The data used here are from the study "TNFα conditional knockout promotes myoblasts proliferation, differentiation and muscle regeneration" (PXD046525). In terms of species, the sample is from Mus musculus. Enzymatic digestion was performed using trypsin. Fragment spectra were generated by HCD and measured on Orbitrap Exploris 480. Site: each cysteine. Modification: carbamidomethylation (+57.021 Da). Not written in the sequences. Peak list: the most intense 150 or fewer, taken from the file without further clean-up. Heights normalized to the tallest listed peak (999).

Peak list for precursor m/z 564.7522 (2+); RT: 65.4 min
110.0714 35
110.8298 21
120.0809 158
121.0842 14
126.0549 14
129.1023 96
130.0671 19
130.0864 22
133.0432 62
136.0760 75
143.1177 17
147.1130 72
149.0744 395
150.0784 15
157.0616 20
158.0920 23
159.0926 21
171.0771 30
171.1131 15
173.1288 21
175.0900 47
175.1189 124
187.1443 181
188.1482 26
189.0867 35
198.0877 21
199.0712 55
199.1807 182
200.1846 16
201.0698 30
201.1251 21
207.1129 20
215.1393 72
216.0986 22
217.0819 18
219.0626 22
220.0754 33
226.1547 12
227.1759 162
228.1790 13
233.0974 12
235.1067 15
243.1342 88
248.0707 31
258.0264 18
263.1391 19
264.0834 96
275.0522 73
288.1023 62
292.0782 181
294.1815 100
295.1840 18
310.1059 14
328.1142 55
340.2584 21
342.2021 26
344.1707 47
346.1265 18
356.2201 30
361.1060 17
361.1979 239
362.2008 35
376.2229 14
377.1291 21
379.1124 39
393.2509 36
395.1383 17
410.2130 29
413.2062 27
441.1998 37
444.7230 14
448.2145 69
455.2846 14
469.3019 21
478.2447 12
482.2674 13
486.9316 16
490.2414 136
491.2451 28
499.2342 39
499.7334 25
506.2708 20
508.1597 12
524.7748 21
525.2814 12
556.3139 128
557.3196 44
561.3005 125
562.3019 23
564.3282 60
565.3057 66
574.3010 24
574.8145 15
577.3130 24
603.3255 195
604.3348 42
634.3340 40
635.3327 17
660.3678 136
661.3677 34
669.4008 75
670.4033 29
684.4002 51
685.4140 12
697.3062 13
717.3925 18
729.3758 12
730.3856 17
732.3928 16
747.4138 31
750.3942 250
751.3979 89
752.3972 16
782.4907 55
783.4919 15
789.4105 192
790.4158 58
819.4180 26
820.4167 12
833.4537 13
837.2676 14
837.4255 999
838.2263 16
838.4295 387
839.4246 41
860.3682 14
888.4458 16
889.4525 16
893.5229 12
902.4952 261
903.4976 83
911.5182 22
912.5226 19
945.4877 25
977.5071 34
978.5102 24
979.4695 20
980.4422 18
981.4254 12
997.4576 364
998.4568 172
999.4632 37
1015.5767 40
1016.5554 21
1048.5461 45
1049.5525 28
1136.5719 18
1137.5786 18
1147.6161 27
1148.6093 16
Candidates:
* MCSFLEWR (almost certain, 99%)
PTMs: only the fixed ones
Precursor error: +0.6 ppm
Bond coverage: 7 of 7
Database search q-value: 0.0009
Observed mass: 1127.490 Da
Order not fixed by the main ion series: none
What each peak is: 120.0809 = immonium F | 121.0842 = immonium F iso1 | 133.0432 = immonium C(cam) | 158.0920 = y1-NH3 | 159.0926 = immonium W | 175.1189 = y1 | 207.1129 = SF-CO internal | 215.1393 = LE-CO internal | 220.0754 = CS-CO internal | 235.1067 = SF internal | 243.1342 = LE internal | 248.0707 = CS internal | 264.0834 = a2 | 292.0782 = b2 | 344.1707 = y2-NH3 | 361.1979 = y2 | 362.2008 = y2 iso1 | 377.1291 = CSF-H2O internal | 379.1124 = b3 | 395.1383 = CSF internal | 410.2130 = y6-H2O++ | 490.2414 = y3 | 491.2451 = y3 iso1 | 499.2342 = y7++ | 499.7334 = y7++ iso1 | 603.3255 = y4 | 750.3942 = y5 | 751.3979 = y5 iso1 | 752.3972 = y5 iso2 | 819.4180 = y6-H2O | 820.4167 = y6-H2O iso1 | 837.4255 = y6 | 838.4295 = y6 iso1 | 997.4576 = y7 | 998.4568 = y7 iso1 | 999.4632 = y7 iso2
Likely interfering peptide: ESELIYVFK (2+, m/z 564.30): 147.1130 = y1 | 217.0819 = b2 | 294.1815 = y2 | 346.1265 = b3 | 393.2509 = y3 | 556.3139 = y4 | 669.4008 = y5 | 911.5182 = y7